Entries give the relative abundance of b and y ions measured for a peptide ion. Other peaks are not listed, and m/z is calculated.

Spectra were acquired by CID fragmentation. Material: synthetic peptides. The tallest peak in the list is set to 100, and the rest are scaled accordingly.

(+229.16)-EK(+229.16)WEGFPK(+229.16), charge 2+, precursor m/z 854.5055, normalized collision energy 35
{359.213, 6} (b1)
{376.276, 11} (y1)
{473.328, 100} (y2)
{516.300, 4} (b4²⁺)
{544.811, 5} (b5²⁺)
{618.345, 12} (b6²⁺)
{620.397, 7} (y3)
{666.871, 4} (b7²⁺)
{675.403, 35} (y7²⁺)
{677.418, 55} (y4)
{716.471, 20} (b2)
{806.461, 12} (y5)
{902.550, 14} (b3)
{992.540, 18} (y6)
{1031.593, 53} (b4)
{1088.614, 15} (b5)
{1235.682, 63} (b6)
{1332.735, 1} (b7)
{1349.798, 10} (y7)

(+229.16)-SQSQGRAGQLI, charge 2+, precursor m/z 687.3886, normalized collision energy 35
{245.186, 4} (y2)
{317.202, 15} (b1)
{329.206, 2} (y6²⁺)
{357.716, 3} (y7²⁺)
{421.746, 1} (y8²⁺)
{430.266, 3} (y4)
{437.241, 27} (b6²⁺)
{445.261, 14} (b2)
{472.759, 5} (b7²⁺)
{501.303, 6} (y5)
{532.293, 19} (b3)
{565.299, 84} (b9²⁺)
{621.841, 100} (b10²⁺)
{660.351, 36} (b4)
{714.426, 20} (y7)
{717.373, 8} (b5)
{842.484, 15} (y8)
{873.474, 13} (b6)
{929.516, 28} (y9)
{944.511, 3} (b7)
{1001.533, 4} (b8)
{1057.575, 12} (y10)
{1129.591, 6} (b9)
{1242.675, 1} (b10)

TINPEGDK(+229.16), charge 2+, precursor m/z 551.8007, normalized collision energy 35
{215.139, 14} (b2)
{329.182, 28} (b3)
{376.276, 32} (y1)
{387.713, 27} (y5²⁺)
{426.235, 2} (b4)
{444.735, 100} (y6²⁺)
{491.303, 6} (y2)
{612.299, 2} (b6)
{677.367, 5} (y4)
{727.326, 6} (b7)
{774.419, 89} (y5)
{888.462, 20} (y6)